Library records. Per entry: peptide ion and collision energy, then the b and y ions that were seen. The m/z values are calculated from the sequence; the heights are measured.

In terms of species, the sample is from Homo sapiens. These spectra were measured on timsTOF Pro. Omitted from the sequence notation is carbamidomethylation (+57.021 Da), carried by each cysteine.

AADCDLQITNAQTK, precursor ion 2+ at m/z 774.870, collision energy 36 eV
- 646.250 (999) "b6"
- 1131.600 (990) "y10"
- 887.393 (773) "b8"
- 1016.573 (707) "y9"
- 775.431 (622) "y7"
- 774.309 (565) "b7"
- 662.347 (509) "y6"
- 533.166 (405) "b5"
- 903.489 (339) "y8"
- 561.299 (292) "y5"

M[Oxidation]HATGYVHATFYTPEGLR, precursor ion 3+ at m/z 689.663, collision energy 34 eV
- 492.721 (999) "b9 2+"
- 345.224 (763) "y3"
- 543.245 (716) "b10 2+"
- 835.431 (677) "y7"
- 1154.584 (614) "y10"
- 776.340 (566) "b7"
- 571.320 (519) "y5"
- 672.367 (496) "y6"
- 982.499 (409) "y8"
- 1291.643 (275) "y11"
- 1083.547 (189) "y9"
- 418.219 (87) "y7 2+"

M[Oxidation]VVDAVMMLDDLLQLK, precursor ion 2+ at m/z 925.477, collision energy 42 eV
- 532.244 (999) "b5"
- 631.312 (801) "b6"
- 844.477 (768) "y7"
- 461.206 (652) "b4"
- 957.562 (512) "y8"
- 1088.602 (446) "y9"
- 729.451 (429) "y6"
- 1504.775 (396) "y13"
- 762.352 (339) "b7"
- 893.393 (289) "b8"
- 1219.642 (248) "y10"

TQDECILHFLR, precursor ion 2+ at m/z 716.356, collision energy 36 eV
- 798.498 (999) "y6"
- 435.271 (943) "y3"
- 634.214 (886) "b5"
- 572.330 (711) "y4"
- 288.203 (633) "y2"
- 747.298 (633) "b6"
- 685.414 (598) "y5"
- 1202.599 (535) "y9"
- 958.529 (443) "y7"
- 474.183 (401) "b4"
- 997.441 (401) "b8"
- 1087.572 (274) "y8"
- 1144.509 (267) "b9"

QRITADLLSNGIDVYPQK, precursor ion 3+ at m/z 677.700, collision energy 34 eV
- 499.299 (999) "b4"
- 399.727 (531) "b7 2+"
- 952.018 (425) "y17 2+"
- 911.531 (400) "b8"
- 456.269 (383) "b8 2+"
- 798.447 (361) "b7"
- 372.224 (230) "y3"
- 748.907 (196) "b14 2+"
- 517.269 (42) "y9 2+"

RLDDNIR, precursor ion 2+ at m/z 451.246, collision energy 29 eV
- 402.246 (999) "y3"
- 500.246 (519) "b4"
- 517.273 (493) "y4"
- 385.219 (464) "b3"
- 614.289 (451) "b5"
- 632.300 (375) "y5"
- 288.203 (341) "y2"
- 745.384 (299) "y6"
- 727.373 (270) "b6"

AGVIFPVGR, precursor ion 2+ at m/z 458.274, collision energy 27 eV
- 575.330 (999) "y5"
- 688.414 (893) "y6"
- 428.262 (617) "y4"
- 228.134 (207) "b3"
- 787.482 (121) "y7"
- 844.504 (105) "y8"

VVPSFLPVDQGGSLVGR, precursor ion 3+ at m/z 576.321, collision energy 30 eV
- 645.368 (999) "y7"
- 531.325 (929) "y5"
- 888.453 (813) "y9"
- 987.522 (616) "y10"
- 588.346 (500) "y6"
- 1084.575 (360) "y11"
- 773.426 (290) "y8"

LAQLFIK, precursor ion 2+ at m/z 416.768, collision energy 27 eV
- 719.445 (999) "y6"
- 648.408 (877) "y5"
- 313.187 (781) "b3"
- 520.349 (659) "y4"
- 407.265 (571) "y3"
- 573.340 (367) "b5"

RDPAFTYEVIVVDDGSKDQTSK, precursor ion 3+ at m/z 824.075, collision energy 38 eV
- 688.341 (999) "b6"
- 1079.516 (952) "b9"
- 540.744 (905) "y10 2+"
- 696.354 (836) "y13 2+"
- 490.727 (719) "b8 2+"
- 590.278 (642) "y11 2+"
- 596.803 (642) "b10 2+"
- 1068.516 (596) "b19 2+"
- 540.261 (567) "b9 2+"
- 1278.617 (567) "y12"
- 639.812 (508) "y12 2+"
- 1080.480 (491) "y10"
- 578.278 (461) "y5"
- 1192.600 (450) "b10"
- 851.405 (438) "b7"
- 965.453 (432) "y9"
- 1391.701 (427) "y13"
- 1179.549 (415) "y11"
- 646.338 (374) "b11 2+"
- 980.447 (374) "b8"
- 1390.737 (327) "b12"
- 440.225 (321) "b4"
- 1291.668 (280) "b11"
- 850.427 (269) "y8"
- 587.294 (263) "b5"

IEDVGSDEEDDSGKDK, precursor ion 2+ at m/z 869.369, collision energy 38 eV
- 358.161 (999) "b3"
- 716.310 (529) "b7"
- 1281.508 (463) "y12"
- 447.256 (404) "y4"
- 1224.486 (397) "y11"
- 764.342 (364) "y7"
- 1022.427 (298) "y9"
- 534.288 (199) "y5"
- 649.315 (66) "y6"